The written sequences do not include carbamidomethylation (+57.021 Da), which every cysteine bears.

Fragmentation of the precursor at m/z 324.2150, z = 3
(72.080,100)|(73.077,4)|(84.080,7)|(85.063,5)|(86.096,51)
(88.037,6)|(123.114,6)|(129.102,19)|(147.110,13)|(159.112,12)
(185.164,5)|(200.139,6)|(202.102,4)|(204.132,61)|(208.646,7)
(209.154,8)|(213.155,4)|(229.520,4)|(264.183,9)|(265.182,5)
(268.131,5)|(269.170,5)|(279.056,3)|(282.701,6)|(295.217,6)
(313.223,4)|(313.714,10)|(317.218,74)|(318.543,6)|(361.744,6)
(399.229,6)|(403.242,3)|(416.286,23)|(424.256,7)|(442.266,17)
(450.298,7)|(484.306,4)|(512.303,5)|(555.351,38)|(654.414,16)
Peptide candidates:
1. AKIEIVLGK (confidence 99%)
PTMs: none | Calculated monoisotopic mass: 969.6223 Da | Precursor mass error: +0.9 ppm | Intensity explained: 81% | Backbone bonds with an ion: 8 of 8 | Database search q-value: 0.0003 | Order not shown by the fragments: none
Identified fragments: V immonium = 72.080, K-NH3 immonium = 84.080, L/I immonium = 86.096, y1-H2O = 129.102, y1 = 147.110, y3++ = 159.112, b2 = 200.139, y2 = 204.132, y4++ = 208.646, b5-H2O++ = 269.170, b3-H2O = 295.217, b3 = 313.223, y3 = 317.218, precursor-NH3+++ = 318.543, y4 = 416.286, b4-H2O = 424.256, b4 = 442.266, y8++ = 450.298, b5 = 555.351, b6 = 654.414

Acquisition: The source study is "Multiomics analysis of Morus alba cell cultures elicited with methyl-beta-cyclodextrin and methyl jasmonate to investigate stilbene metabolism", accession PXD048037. Sample from Morus alba. Recorded for this sample: material: suspension culture cells; extract: total protein, phenol extraction, tryptic digest. Proteins were subjected to digestion with trypsin. The instrument in this experiment was 6550 iFunnel Q-TOF LC/MS; ions were fragmented by CID.